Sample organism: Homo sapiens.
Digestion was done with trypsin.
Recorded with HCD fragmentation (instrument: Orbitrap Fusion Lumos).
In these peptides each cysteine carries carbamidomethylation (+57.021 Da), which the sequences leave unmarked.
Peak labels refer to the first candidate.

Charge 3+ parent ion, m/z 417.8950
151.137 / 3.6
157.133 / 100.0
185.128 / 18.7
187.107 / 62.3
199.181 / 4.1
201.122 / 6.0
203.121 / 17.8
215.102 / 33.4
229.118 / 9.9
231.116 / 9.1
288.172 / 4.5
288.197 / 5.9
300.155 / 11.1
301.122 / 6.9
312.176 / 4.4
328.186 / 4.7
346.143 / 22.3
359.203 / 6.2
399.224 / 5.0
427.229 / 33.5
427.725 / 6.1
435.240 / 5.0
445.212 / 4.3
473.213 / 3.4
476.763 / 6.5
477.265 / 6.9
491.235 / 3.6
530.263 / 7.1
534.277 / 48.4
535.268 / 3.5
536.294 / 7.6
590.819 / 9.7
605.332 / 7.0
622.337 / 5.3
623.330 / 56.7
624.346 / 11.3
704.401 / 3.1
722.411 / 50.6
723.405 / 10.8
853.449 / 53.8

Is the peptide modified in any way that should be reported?
Yes, a SILAC label on K11.

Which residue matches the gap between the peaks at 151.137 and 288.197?
Between the peaks lies a gap of 137.060, matching histidine (H), for which the residue mass is 137.059.

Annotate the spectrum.
151.137 = y1 | 288.197 = y2 | 312.176 = y5 2+ | 722.411 = y6 | 853.449 = y7 | 427.229 = y7 2+ | 476.763 = y8 2+ | 534.277 = y9 2+ | 590.819 = y10 2+ | 185.128 = b2 | 300.155 = b3 | 399.224 = b4 | 530.263 = b5 | 605.332 = y5-H2O | 704.401 = y6-H2O | 157.133 = a2 | 187.107 = internal-VS | 201.122 = internal-LD-CO | 203.121 = internal-VM-CO | 215.102 = internal-DV | 229.118 = internal-LD | 231.116 = internal-VM | 328.186 = internal-LDV | 346.143 = internal-DVM | 445.212 = internal-DVMV | 473.213 = internal-STFH | 477.265 = y8 2+ isotope

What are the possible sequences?
ALDVMVSTFHK(+4)
Estimated confidence: confident, 99%

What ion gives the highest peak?
m/z 157.133 is assigned as a2, that is, the first 2 residues (AL), charge 1+, minus CO.